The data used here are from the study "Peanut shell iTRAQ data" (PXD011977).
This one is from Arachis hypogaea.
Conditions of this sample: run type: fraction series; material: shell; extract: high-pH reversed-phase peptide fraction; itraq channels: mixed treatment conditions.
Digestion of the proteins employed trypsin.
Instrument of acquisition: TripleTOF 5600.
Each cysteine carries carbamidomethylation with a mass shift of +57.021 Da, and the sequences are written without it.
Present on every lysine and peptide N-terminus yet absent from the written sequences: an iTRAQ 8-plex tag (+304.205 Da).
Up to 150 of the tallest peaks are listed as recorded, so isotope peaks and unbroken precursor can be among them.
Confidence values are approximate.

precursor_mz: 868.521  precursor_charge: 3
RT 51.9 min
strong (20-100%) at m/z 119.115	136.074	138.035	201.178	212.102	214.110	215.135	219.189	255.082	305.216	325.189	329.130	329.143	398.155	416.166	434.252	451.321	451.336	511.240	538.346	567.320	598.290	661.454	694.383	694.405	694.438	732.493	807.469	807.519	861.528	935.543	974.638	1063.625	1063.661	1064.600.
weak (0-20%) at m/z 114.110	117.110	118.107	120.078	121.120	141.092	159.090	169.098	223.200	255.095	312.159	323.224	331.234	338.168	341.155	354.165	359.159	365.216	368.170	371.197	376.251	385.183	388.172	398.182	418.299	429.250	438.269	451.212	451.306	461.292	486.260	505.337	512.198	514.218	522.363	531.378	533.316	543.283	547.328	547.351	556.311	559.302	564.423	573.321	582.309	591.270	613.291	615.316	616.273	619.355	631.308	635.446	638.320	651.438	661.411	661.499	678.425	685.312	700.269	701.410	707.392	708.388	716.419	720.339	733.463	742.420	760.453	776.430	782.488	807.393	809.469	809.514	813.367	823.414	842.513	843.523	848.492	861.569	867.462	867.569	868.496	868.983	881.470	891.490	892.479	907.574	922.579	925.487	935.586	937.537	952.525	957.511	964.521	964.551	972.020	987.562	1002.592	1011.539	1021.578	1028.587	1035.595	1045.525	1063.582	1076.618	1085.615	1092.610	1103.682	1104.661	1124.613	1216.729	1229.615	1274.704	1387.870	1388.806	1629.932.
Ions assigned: 451.321 [y1+ +K], 661.454 [y3+ +PI], 331.234 [y3++], 732.493 [y4+ +A], 861.528 [y5+ +E], 974.638 [y6+ +L], 1103.682 [y7+ +E], 1216.729 [y8+ +L], 434.252 [b1+ +E], 547.351 [b2+ +I], 694.405 [b3+ +F], 935.543 [b5+ +LQ], 1063.625 [b6+ +Q], 1274.704 [b8+ +PN], 1629.932 [b11+ +LLE], 843.523 [y5-H2O+], 1076.618 [y16-H2O++], 325.189 [internal PNL], 438.269 [internal PNLL], 114.110 [reporter], 117.110 [reporter], 118.107 [reporter], 119.115 [reporter], 121.120 [reporter]
Rank 1: EIFLQQPNLLELEAPIK, very high, 99%
Modified residues: only the fixed ones; Bond coverage: 13 of 16; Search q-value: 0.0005; Order taken from the database: L4-Q5, P7-N8, P15-I16